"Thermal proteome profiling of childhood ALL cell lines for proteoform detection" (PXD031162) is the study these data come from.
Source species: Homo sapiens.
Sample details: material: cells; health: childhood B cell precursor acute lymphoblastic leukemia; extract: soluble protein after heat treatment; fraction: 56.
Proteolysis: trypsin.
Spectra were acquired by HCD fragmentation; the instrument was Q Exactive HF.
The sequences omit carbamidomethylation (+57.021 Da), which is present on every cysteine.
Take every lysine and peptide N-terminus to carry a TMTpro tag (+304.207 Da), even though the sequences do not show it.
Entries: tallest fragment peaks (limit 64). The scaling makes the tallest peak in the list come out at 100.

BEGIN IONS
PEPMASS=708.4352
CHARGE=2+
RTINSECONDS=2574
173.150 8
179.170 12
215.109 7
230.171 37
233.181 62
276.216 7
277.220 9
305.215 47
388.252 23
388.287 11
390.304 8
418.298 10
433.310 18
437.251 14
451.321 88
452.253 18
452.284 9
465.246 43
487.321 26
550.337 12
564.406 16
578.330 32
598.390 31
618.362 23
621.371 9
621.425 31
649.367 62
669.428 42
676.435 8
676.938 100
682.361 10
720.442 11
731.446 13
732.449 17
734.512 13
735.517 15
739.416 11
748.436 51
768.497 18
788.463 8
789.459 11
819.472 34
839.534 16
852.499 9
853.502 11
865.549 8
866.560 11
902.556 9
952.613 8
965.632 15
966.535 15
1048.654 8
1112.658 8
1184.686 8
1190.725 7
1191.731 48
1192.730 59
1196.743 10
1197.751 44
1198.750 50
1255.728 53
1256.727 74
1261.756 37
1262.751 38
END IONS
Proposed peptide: M(+15.99)VMLGLK
Reliability: strong
Other contenders: -
Mods: oxidation on M1
Elemental formula: C51[13C]14H116N10[15N]4O15S2
Matched intensity: 21%
Bonds covered: 6 of 6
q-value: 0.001
Protein match: Valine--tRNA ligase (VARS1, P26640)
Location: 833-839
Observed mass: 1414.856 Da
Order taken from the database: none
Peak labels: [(451.32, "y(1)"), (305.22, "cleaved tag"), (621.43, "y(3)"), (487.32, "b(2)-CH4SO"), (618.36, "b(3)-CH4SO"), (452.25, "b(1)"), (433.31, "y(1)-H2O"), (564.41, "y(2)"), (731.45, "b(4)-CH4SO"), (734.51, "y(4)"), (682.36, "b(3)"), (865.55, "y(5)"), (676.44, "precursor-CH4SO²⁺"), (788.46, "b(5)-CH4SO")]